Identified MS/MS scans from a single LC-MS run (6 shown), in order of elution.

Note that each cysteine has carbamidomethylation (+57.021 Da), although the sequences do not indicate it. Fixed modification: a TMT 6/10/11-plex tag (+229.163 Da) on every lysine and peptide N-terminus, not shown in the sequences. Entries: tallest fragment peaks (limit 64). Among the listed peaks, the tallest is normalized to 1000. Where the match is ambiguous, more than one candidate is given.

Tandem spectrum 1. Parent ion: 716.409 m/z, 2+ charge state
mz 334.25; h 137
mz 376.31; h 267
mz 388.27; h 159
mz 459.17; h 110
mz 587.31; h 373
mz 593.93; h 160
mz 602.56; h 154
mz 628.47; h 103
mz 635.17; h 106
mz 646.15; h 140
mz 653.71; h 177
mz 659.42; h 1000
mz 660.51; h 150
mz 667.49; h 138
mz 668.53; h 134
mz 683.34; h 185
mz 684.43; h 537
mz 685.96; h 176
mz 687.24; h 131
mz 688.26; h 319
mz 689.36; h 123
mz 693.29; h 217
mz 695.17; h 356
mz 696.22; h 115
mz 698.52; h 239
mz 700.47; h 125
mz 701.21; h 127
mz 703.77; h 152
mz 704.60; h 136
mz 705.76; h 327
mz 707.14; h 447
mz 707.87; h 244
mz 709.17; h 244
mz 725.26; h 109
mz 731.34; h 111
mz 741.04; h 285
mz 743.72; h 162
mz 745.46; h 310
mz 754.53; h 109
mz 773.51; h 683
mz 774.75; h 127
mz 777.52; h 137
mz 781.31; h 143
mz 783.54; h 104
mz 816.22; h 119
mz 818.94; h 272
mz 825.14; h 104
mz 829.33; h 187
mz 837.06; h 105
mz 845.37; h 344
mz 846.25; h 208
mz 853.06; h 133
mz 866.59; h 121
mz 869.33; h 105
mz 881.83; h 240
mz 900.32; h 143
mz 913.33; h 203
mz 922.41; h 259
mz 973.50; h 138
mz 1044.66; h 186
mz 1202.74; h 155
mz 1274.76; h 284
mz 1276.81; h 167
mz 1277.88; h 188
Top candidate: SAAQWPWK
P(correct): 0.99
Close rivals: n/a
Modifications: only the fixed ones | Calculated mass: 1430.8076 Da | Matched intensity: 30% | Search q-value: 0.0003 | Precursor neutral mass: 1430.803 Da
Annotation: 659.42 is y3, 773.51 is b5, 707.14 is precursor-H2O(2+), 587.31 is b4, 845.37 is y4, 376.31 is y1, 846.25 is y4 isotope, 1044.66 is y6, 388.27 is b2, 660.51 is y3 isotope, 973.50 is y5, 459.17 is b3

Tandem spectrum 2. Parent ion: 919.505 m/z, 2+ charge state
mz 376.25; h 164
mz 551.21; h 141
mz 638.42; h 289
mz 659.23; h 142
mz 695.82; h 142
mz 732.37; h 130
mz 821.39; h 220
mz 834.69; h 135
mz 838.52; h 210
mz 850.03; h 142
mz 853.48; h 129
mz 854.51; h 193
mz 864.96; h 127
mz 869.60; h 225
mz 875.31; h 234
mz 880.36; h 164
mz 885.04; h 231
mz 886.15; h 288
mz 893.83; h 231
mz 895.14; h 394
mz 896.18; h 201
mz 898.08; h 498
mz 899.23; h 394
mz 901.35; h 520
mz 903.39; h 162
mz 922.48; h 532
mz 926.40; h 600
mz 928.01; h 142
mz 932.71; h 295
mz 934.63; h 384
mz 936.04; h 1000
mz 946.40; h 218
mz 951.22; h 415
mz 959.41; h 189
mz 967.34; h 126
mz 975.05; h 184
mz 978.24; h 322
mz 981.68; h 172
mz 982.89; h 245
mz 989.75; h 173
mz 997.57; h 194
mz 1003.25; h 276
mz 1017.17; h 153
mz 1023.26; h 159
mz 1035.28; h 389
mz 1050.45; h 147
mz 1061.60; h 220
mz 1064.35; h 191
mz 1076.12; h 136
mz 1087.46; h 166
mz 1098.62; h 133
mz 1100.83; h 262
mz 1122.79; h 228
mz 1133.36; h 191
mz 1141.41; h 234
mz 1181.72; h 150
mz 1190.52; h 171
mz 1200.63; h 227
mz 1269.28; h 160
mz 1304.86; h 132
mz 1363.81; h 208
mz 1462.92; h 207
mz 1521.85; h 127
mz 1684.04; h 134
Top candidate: SSFSQSFSLYVK
P(correct): 0.90
Close rivals: n/a
Modifications: only the fixed ones | Calculated mass: 1837.0027 Da | Matched intensity: 12% | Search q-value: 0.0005 | Precursor neutral mass: 1836.995 Da
Annotation: 638.42 is y3 or b4, 1200.63 is b9 or y8, 838.52 is y5, 1363.81 is b10, 1462.92 is b11, 1087.46 is b8, 376.25 is y1 or a2, 551.21 is b3, 853.48 is b6, 1521.85 is y11

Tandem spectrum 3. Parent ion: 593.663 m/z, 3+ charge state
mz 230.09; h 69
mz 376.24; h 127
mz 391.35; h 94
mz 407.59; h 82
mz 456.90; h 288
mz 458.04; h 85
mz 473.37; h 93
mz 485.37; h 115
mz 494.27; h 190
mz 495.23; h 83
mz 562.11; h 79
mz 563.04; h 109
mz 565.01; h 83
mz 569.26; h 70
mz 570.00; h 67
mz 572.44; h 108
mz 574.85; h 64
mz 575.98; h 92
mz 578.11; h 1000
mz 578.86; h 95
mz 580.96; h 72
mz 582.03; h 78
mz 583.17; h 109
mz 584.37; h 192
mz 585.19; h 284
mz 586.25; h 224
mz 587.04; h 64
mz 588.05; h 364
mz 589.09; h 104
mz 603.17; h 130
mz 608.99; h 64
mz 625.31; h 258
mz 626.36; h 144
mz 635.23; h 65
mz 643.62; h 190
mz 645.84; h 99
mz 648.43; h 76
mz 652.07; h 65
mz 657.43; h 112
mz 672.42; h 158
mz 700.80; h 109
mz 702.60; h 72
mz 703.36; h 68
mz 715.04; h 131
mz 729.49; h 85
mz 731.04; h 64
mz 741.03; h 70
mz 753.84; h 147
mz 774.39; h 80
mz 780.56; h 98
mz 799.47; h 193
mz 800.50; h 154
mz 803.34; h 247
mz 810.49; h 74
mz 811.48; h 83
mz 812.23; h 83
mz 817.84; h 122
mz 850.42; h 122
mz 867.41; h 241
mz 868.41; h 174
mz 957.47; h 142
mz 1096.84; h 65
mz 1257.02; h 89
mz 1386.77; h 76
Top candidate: QLISQIGNAMGYVR
P(correct): 0.90
Close rivals: n/a
Modifications: only the fixed ones | Calculated mass: 1777.9712 Da | Matched intensity: 45% | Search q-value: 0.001 | Precursor neutral mass: 1777.967 Da
Annotation: 578.11 is b9(2+), 588.05 is precursor-H2O(3+), 456.90 is b6(2+), 625.31 is y5, 803.34 is b13(2+), 867.41 is y8, 799.47 is b5, 584.37 is b3, 643.62 is b10(2+), 494.27 is y4, 753.84 is b12(2+), 850.42 is y8-NH3, 485.37 is b7(2+), 645.84 is y12-H2O(2+), 495.23 is y4 isotope, 810.49 is y7, 702.60 is y13-H2O(2+)

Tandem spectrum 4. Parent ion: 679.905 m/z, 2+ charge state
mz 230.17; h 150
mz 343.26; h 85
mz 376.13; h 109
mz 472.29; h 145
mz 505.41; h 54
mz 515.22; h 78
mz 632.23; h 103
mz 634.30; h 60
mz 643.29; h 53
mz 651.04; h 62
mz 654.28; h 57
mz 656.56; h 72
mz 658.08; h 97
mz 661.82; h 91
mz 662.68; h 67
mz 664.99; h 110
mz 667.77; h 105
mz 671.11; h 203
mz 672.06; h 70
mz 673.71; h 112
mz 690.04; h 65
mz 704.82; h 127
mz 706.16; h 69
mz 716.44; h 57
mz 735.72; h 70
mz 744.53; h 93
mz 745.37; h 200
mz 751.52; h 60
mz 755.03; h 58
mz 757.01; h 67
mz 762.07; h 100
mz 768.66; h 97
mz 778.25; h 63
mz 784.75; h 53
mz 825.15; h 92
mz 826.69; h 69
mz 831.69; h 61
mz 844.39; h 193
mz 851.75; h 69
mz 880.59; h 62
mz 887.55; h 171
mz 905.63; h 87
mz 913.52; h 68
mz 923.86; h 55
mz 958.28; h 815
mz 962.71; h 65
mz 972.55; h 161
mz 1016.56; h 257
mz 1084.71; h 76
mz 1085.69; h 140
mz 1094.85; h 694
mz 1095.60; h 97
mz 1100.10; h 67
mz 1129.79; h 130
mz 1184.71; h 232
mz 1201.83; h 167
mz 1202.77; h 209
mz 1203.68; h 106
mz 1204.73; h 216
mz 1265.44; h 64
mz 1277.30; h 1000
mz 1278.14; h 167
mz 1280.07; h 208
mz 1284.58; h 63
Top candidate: LECLVQLVR
P(correct): 0.99
Close rivals: n/a
Modifications: only the fixed ones | Calculated mass: 1357.7954 Da | Matched intensity: 22% | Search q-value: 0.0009 | Precursor neutral mass: 1357.795 Da
Annotation: 1016.56 is y8, 1184.71 is b8, 671.11 is precursor-H2O(2+), 745.37 is b4, 844.39 is b5, 887.55 is y7, 972.55 is b6, 472.29 is b2, 1085.69 is b7, 632.23 is b3, 343.26 is b1, 515.22 is y4

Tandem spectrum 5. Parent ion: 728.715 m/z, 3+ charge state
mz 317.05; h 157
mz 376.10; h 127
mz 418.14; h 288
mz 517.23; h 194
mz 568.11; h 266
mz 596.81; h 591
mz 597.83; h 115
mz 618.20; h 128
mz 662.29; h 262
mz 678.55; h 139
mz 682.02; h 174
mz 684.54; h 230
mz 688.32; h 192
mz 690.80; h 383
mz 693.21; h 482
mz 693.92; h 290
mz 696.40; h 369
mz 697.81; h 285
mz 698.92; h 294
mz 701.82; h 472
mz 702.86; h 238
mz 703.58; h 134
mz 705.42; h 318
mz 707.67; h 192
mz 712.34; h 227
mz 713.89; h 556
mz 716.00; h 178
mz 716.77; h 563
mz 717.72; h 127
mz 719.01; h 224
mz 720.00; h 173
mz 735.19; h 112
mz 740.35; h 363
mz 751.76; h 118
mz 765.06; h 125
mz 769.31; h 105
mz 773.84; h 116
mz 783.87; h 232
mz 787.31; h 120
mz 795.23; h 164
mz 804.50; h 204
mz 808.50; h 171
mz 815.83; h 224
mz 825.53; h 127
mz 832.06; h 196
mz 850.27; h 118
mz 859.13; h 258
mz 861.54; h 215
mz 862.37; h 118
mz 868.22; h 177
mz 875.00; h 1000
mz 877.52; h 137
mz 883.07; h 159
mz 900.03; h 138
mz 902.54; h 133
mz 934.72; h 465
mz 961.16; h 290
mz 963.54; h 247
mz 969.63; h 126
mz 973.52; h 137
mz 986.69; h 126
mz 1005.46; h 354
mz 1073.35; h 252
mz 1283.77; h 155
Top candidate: NVIM[Oxidation]FLGDGMGVSTVTAAR
P(correct): 0.90
Close rivals: n/a
Modifications: oxidation on M4 | Calculated mass: 2183.1282 Da | Matched intensity: 43% | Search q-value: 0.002 | Precursor neutral mass: 2183.123 Da
Annotation: 875.00 is b15-H2O(2+), 596.81 is b9(2+), 934.72 is b16(2+), 690.80 is b11(2+), 740.35 is b12(2+), 1005.46 is b18(2+), 705.42 is y7, 961.16 is b17-H2O(2+), 418.14 is y4, 662.29 is b10(2+), 963.54 is b6, 783.87 is b13(2+), 861.54 is y9, 804.50 is y8, 517.23 is y5, 688.32 is y7-NH3, 682.02 is b11-H2O(2+), 317.05 is y3, 703.58 is b4, 618.20 is y6, 825.53 is b14-H2O(2+), 850.27 is b5, 862.37 is y9 isotope

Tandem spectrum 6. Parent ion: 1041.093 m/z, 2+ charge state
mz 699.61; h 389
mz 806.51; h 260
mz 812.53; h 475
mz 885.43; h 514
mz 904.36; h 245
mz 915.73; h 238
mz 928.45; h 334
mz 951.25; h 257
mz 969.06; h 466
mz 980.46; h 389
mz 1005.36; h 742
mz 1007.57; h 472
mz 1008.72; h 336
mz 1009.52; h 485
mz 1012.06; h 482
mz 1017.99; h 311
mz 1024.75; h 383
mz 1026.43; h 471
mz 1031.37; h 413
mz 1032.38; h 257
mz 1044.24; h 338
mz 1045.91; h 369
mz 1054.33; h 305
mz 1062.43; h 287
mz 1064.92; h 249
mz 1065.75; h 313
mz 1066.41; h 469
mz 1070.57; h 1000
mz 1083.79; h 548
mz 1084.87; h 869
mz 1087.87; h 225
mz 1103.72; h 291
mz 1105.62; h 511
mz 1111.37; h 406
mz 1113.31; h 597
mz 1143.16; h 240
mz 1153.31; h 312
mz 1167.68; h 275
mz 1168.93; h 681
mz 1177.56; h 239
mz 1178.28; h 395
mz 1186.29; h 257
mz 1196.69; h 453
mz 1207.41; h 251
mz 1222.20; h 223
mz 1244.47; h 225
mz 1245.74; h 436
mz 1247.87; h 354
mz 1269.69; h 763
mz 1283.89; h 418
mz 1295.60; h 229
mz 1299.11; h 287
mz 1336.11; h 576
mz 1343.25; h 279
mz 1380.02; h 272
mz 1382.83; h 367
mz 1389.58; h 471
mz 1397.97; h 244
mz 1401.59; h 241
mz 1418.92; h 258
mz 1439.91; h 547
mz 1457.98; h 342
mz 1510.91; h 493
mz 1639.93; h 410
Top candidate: LVEQLTGLISSSPGPPTR
P(correct): 0.99
Close rivals: n/a
Modifications: only the fixed ones | Calculated mass: 2080.1731 Da | Matched intensity: 26% | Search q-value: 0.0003 | Precursor neutral mass: 2080.171 Da
Annotation: 1269.69 is y13, 1168.93 is y12, 1083.79 is b8, 885.43 is y9, 1510.91 is y15, 812.53 is b5, 1196.69 is b9, 1283.89 is b10, 1639.93 is y16, 1111.37 is y11, 699.61 is b4, 1382.83 is y14, 1457.98 is b12, 1065.75 is b8-H2O

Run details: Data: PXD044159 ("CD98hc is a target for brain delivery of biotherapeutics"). Sample species: Homo sapiens. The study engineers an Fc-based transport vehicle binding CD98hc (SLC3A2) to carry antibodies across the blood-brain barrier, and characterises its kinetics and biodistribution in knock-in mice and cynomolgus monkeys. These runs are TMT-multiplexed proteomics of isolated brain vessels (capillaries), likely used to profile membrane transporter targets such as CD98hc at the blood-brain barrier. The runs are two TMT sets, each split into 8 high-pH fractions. Proteins were digested with trypsin. Which instrument and fragmentation? Orbitrap Fusion and CID. Fragment masses are of low resolution, good to about 0.5 m/z.